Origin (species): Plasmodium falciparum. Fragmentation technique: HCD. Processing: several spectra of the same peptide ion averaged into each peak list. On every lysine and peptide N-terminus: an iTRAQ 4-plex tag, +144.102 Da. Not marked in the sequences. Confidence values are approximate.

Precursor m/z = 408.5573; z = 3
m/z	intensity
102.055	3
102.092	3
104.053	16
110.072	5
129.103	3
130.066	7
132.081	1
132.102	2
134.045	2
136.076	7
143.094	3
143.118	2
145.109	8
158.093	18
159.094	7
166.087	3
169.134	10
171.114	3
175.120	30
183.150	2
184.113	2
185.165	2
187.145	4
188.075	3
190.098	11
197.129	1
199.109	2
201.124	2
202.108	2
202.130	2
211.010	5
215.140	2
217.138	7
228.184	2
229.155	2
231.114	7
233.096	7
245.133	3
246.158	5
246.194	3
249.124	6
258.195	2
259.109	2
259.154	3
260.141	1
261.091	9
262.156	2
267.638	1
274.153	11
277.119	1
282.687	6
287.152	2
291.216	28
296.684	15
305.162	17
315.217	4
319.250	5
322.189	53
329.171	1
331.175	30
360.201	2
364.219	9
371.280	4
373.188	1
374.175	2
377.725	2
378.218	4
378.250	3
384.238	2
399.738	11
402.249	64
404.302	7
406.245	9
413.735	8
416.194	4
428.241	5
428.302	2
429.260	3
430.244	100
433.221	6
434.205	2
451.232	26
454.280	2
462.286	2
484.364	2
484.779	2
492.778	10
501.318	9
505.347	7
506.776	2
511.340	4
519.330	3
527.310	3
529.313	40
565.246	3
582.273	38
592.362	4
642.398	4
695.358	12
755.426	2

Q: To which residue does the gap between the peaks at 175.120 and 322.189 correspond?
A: The residue mass of phenylalanine (F) is 147.068, which matches the gap of 147.069.

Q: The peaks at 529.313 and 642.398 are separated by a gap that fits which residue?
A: For a gap of 113.085, the match is leucine or isoleucine (L/I), with residue mass 113.084.

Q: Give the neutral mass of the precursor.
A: By the relation M = (m/z − 1.00728) × 3, M is 1222.650 Da.

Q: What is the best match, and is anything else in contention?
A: EGVVLMEFR
P(correct): 99%

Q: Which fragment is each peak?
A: 430.244 [b3], 402.249 [a3], 322.189 [y2], 529.313 [b4], 582.273 [y4], 175.120 [y1], 331.175 [b2], 451.232 [y3], 158.093 [y1-NH3], 305.162 [y2-NH3], 104.053 [imm(M)], 695.358 [y5], 274.153 [b1], 501.318 [a4], 261.091 [internal-ME], 145.109 [cleaved tag], 217.138 [internal-LM-CO], 233.096 [internal-ME-CO], 249.124 [internal-EF-CO], 433.221 [y3-H2O], 246.158 [a1], 642.398 [b5], 245.133 [internal-LM], 102.055 [imm(E)], 565.246 [y4-NH3], 434.205 [y3-NH3], 259.109 [internal-EF-H2O], 755.426 [b6-H2O], 374.175 [internal-LME], 277.119 [internal-EF]

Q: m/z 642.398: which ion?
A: m/z 642.398 is assigned as b5, that is, the first 5 residues (EGVVL), charge 1+.

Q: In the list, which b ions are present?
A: b1, b2, b3, b4 and b5.

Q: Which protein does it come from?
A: Adenosine deaminase (ADA, Q8IJA9), residues 123 to 131.

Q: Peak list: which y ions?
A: y1, y2, y3, y4 and y5.